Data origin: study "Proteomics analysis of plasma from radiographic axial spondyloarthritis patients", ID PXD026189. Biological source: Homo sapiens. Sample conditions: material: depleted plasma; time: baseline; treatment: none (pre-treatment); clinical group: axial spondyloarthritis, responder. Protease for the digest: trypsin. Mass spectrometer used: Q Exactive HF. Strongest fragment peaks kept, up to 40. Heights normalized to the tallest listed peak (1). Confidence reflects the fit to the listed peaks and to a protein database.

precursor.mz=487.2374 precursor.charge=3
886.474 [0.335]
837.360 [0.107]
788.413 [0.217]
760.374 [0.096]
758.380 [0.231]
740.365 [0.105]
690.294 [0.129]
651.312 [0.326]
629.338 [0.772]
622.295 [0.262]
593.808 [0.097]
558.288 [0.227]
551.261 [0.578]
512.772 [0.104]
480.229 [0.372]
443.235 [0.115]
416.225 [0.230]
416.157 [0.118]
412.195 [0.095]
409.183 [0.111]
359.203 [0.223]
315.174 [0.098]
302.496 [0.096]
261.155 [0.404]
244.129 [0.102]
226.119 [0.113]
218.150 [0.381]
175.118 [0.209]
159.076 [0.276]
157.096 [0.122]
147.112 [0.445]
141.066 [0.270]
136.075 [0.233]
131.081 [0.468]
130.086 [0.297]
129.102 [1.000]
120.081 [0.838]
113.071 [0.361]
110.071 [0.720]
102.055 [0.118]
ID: GTDYHKQ[Deamidated]PWQAK - 0.99
Modifications: deamidation on Q7
Formula: C66H94N18O20
Theoretical neutral mass: 1458.6892 Da
Cleavages seen: 7 of 11
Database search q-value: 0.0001
Taxon: Homo sapiens
Annotated peaks:
147.11  y(1)
218.15  y(2)
629.34  y(5)
315.17  y(5)++
758.38  y(6)
886.47  y(7)
593.81  y(9)++
651.31  y(10)++
159.08  b(2)
129.10  y(1)-H2O
130.09  y(1)-NH3
141.07  b(2)-H2O
131.08  a(2)
412.20  internal PWQ
416.16  internal DYH
110.07  H immonium
136.08  Y immonium